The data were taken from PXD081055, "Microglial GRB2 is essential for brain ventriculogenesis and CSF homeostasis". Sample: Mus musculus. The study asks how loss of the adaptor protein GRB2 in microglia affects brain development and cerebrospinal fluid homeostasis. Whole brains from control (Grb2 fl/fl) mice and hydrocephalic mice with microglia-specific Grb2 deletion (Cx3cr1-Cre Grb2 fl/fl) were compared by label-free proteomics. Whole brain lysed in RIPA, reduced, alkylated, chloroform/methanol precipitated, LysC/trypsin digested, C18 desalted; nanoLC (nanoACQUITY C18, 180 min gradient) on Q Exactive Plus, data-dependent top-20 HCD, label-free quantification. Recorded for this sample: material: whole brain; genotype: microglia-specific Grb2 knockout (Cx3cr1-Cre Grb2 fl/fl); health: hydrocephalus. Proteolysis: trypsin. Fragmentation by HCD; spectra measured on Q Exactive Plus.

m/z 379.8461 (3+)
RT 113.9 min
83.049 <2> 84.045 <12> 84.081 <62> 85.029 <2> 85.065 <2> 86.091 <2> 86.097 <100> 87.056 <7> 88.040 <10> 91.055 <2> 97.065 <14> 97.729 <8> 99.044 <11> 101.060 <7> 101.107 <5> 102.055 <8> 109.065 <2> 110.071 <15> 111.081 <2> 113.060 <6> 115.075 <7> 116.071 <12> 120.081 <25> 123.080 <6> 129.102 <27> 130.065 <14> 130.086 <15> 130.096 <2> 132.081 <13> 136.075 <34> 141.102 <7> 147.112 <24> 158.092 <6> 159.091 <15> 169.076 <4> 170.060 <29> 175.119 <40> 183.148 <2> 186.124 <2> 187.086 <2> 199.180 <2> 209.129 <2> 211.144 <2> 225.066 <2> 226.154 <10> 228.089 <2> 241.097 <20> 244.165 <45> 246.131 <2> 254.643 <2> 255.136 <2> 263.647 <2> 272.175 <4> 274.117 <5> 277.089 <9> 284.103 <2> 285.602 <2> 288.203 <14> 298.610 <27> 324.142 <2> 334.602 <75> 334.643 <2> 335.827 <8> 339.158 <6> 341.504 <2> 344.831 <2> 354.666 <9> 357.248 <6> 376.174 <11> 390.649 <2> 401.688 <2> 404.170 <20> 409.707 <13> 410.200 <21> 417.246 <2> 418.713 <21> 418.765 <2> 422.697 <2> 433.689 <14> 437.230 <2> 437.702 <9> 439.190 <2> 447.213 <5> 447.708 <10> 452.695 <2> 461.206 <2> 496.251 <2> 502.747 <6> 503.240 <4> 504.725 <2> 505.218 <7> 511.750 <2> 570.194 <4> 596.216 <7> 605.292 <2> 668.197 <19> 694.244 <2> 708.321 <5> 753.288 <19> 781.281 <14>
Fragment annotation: 147.112 -> y1+ +K | 244.165 -> y2+ +P | 357.248 -> y3+ +I | 418.713 -> y7++ | 511.750 -> y8++ +W | 341.504 -> y8+++ | 668.197 -> b5+ | 781.281 -> b6+ +L | 129.102 -> y1-H2O+ | 130.086 -> y1-NH3+ | 226.154 -> y2-H2O+ | 605.292 -> y5-H2O+ | 409.707 -> y7-H2O++ | 410.200 -> y7-NH3++ | 502.747 -> y8-H2O++ | 503.240 -> y8-NH3++ | 284.103 -> b2-H2O+ | 88.040 -> a1+ | 274.117 -> a2+ | 753.288 -> a6+ | 84.081 -> immonium K-NH3 | 86.097 -> immonium L/I | 87.056 -> immonium N | 101.107 -> immonium K | 159.091 -> immonium W
Assignment: DWNVDLIPK and a calcium ion in place of two protons (+37.947 Da), position not fixed by the fragments (90%)